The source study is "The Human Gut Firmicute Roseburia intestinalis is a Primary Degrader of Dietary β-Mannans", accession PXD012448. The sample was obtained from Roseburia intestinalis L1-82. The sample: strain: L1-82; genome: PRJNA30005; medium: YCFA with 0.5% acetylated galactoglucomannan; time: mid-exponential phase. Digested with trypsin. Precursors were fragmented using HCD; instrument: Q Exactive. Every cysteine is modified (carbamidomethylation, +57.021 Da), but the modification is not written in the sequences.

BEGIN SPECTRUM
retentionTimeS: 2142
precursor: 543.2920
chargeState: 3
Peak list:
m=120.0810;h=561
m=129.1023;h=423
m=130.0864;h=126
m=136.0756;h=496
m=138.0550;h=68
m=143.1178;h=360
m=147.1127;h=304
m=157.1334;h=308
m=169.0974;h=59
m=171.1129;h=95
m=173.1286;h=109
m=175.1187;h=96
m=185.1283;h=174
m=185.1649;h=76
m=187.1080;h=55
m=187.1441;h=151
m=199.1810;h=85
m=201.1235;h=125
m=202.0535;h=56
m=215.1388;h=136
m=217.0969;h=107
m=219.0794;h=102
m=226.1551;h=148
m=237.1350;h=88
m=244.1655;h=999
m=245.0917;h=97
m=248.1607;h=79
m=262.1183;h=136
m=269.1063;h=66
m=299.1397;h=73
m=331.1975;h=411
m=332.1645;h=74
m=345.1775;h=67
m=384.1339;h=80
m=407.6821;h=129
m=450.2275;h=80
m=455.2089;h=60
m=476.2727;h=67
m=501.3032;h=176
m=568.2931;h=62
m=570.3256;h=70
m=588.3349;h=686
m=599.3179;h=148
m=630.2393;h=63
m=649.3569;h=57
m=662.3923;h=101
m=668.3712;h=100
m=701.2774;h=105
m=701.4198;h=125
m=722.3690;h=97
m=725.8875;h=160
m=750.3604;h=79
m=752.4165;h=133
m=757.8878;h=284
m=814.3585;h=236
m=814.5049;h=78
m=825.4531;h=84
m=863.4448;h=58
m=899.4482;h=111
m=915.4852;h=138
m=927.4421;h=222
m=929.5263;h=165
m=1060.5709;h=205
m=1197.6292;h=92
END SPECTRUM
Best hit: IAM[+15.9949]VHMDLISGLSPK - confident, 99%
PTMs: oxidation on M3; Elemental formula: C71H122N18O21S2; Calculated mass: 1626.8473 Da; Mass error: +4.2 ppm; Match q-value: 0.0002; Organism: Roseburia intestinalis; Residues the ladder does not order: G11-L12
Fragment matches: y1-H2O = 129.1023 | y1-NH3 = 130.0864 | int(GL-CO) = 143.1178 | y1 = 147.1127 | a2 = 157.1334 | int(GL) = 171.1129 | int(IS-CO) = 173.1286 | b2 = 185.1283 | int(IS) = 201.1235 | int(AM[+15.9949]) = 219.0794 | y2-H2O = 226.1551 | int(VH) = 237.1350 | y2 = 244.1655 | int(HM) = 269.1063 | y3 = 331.1975 | b3 = 332.1645 | int(SGLS) = 345.1775 | int(HMD) = 384.1339 | b7 2+ = 407.6821 | int(AM[+15.9949]VH) = 455.2089 | y5 = 501.3032 | b5 = 568.2931 | y6-H2O = 570.3256 | y6 = 588.3349 | y11 2+ = 599.3179 | y7 = 701.4198 | y13 2+ = 722.3690 | y14-CH4SO 2+ = 725.8875 | b7-CH4SO = 750.3604 | y14 2+ = 757.8878 | b7 = 814.3585 | y8 = 814.5049 | b8-CH4SO = 863.4448 | a8 = 899.4482 | b8 = 927.4421 | y9 = 929.5263 | y10 = 1060.5709 | y11 = 1197.6292